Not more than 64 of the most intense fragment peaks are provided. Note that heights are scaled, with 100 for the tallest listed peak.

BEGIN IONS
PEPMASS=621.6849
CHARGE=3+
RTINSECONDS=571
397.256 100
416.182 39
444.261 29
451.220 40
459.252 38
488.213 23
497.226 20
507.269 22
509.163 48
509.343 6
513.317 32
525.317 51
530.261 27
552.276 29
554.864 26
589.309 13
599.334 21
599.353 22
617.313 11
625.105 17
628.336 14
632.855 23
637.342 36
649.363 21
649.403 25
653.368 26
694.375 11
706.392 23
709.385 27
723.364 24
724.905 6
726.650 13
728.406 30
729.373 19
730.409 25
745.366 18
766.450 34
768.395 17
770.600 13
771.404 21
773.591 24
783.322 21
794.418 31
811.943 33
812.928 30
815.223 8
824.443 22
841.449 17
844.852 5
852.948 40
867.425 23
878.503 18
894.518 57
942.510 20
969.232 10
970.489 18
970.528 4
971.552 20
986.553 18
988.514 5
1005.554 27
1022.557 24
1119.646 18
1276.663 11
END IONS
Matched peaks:
y3 397.256
internal-IQQH 507.269
y4 525.317
b6 599.353
y10^2+ 632.855
y5 653.368
b13-18^2+ 724.905
b7 728.406
y6 766.450
b8-17 824.443
y7 894.518
y8-17 1005.554
y8 1022.557
Top hit: LKAASQELQQIQQHIK
Confidence in the match: 99%
Mods: none
Precursor error: -2.4 ppm
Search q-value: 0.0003
Measured neutral mass: 1862.033 Da
Stretches of unproven order: L1-Q6, H14-K16

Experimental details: Protease used: trypsin.